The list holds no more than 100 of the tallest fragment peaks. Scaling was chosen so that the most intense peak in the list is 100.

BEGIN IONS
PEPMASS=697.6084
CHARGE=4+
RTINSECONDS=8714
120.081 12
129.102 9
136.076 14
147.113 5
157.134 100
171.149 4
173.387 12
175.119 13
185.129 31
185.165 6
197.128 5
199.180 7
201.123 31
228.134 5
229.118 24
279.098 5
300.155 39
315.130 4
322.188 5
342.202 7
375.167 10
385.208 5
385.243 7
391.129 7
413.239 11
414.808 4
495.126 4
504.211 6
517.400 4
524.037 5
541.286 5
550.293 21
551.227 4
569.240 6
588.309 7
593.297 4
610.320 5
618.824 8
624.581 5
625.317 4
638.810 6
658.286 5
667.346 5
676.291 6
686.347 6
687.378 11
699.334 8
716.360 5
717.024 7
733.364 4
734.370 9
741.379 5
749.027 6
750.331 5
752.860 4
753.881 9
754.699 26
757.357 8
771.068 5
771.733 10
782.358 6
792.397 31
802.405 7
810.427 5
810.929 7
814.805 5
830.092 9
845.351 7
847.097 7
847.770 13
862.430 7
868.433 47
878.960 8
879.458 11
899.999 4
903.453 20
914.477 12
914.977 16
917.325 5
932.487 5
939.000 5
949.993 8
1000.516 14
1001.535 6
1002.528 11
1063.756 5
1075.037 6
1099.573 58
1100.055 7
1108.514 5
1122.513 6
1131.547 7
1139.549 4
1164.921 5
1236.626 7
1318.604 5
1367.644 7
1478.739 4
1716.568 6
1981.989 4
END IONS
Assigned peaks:
y1 +R 175.119
y5 588.309
y6 +V 687.378
y7 +D 802.405
y8 +T 903.453
y9 +V 1002.528
y10 +P 1099.573
y10(2+) 550.293
y11 +H 1236.626
y11(2+) 618.824
y14(2+) +AAQ 753.881
y15(2+) +L 810.427
y16(2+) +H 878.960
y17(2+) +A 914.477
y18(2+) +A 949.993
y19(2+) +T 1000.516
y19(3+) 667.346
y20(3+) +M(ox) 716.360
y21(2+) +D 1131.547
y21(3+) 754.699
y22(3+) +L 792.397
y23(3+) +L 830.092
y24(3+) +D 868.433
b2 +AI 185.129
b3 +D 300.155
b4 +L 413.239
y10-H2O(2+) 541.286
a2 157.134
a4 385.243
internal PV 197.128
internal VT 201.123
internal ID 229.118
internal AHL 322.188
internal IDL 342.202
y15(2+) M+1 810.929
y16(2+) M+1 879.458
y17(2+) M+1 914.977
Interpretation: AIDLLDM(ox)TAAHLAAQHPVTDVNAVER
Confidence: 99%
Other possibilities: none found
Molecular formula: C119H195N35O40S; Error: +0.8 ppm; Explained intensity: 63%; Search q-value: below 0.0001; Residues the ladder does not order: A1-I2, A13-Q15, N22-E25

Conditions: Recorded for this sample: organism: human gut microbiota; material: fecal microbes (stool). Protease for the digest: trypsin. Peptides were fragmented with HCD and the spectra were recorded on Orbitrap Fusion.